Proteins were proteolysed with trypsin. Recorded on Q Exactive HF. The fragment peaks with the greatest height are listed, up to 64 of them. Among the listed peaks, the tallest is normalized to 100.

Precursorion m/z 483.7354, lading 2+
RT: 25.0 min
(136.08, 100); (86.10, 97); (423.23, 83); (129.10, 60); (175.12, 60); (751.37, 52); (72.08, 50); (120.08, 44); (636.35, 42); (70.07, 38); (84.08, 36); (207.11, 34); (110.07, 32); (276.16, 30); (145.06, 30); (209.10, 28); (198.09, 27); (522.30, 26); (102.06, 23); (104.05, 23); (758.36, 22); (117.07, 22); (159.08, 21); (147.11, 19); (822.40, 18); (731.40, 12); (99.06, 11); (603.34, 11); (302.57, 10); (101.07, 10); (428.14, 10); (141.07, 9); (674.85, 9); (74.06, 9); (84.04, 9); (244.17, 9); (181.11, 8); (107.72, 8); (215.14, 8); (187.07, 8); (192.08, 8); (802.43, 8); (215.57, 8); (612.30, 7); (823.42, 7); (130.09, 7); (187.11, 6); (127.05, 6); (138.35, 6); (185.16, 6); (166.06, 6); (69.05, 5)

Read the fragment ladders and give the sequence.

With a charge of 2+, the precursor at m/z 483.7354 amounts to 965.456 Da as a neutral molecule.

With water plus a proton (19.018) as the starting point, the y ladder from the C-terminus reads:
y1 175.12: +156.10 = R
y2 276.16: +101.04 = T
y3 423.23: +147.07 = F
y4 522.30: +99.07 = V
y5 636.35: +114.05 = N
y6 751.37: +115.02 = D
y7 822.40: +71.03 = A
MH+ exceeds the last y ion by 144.06, corresponding to possibly G + S (order not shown)

From these steps alone: (144.06 Da)ADNVFTR.

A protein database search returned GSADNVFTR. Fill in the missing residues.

- GS: calculated 144.053, observed 144.06
The peptide's calculated mass is 965.457 Da.

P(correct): 0.99
Fragment assignments: y1 (175.12), y2 (276.16), y3 (423.23), y4 (522.30), y5 (636.35), y6 (751.37), y7 (822.40), b2 (145.06), b2-H2O (127.05), b3-H2O (198.09), b5-NH3 (428.14), a2 (117.07), int(SA-H2O) (141.07), int(SA) (159.08), int(AD) (187.07), imm V (72.08), imm T (74.06), imm F (120.08)